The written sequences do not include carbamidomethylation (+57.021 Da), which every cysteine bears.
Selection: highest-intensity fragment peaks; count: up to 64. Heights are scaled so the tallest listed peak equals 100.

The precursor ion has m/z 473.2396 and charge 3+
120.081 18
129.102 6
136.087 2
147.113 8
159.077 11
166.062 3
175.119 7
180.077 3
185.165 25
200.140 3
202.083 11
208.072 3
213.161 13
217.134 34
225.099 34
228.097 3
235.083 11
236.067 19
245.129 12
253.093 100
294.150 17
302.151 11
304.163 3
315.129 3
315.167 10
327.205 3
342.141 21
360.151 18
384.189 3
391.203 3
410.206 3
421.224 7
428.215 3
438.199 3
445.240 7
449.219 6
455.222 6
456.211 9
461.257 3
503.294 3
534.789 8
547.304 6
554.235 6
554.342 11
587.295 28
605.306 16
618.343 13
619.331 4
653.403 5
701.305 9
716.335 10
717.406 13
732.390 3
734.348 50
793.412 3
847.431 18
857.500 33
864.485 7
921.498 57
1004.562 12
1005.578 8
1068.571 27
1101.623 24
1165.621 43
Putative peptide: DHPFGFVARPM[Oxidation]K 0.99
Mods: oxidation on M11
Mass error: -0.2 ppm
Matched intensity: 60%
Cleavages seen: 10 of 11
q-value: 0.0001
Source protein: SFRICE_003562 (LOC118268950, A0A2H1VQQ8)
Marked peaks: 253.093 (b2+) | 921.498 (y8+) | 1165.621 (y10+) | 225.099 (a2+) | 217.134 (int(PF-CO)) | 857.500 (y8-CH4SO+) | 1068.571 (y9+) | 1101.623 (y10-CH4SO+) | 120.081 (imm F) | 294.150 (y2+) | 717.406 (y6+) | 618.343 (y5+) | 245.129 (int(PF)) | 302.151 (int(PFG)) | 554.342 (y5-CH4SO+) | 235.083 (b2-H2O+) | 701.305 (b6+) | 534.789 (y9++) | 147.113 (y1+) | 864.485 (y7+) | 554.235 (b5+) | 449.219 (int(PFGF)) | 547.304 (y4+) | 129.102 (y1-H2O+) | 619.331 (int(PFGFVA)) | 327.205 (y3-CH4SO+) | 391.203 (y3+) | 461.257 (y8++)

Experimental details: The study covers Spodoptera frugiperda and Trichoplusia ni. Recorded for this sample: strain: High Five; material: cells; extract: tryptic peptides, high pH reversed-phase prefractionated; method: MaxQuant Andromeda peak list, HCD FTMS. The sample was digested using trypsin. The software merged each recognised isotope cluster into one peak at charge 1.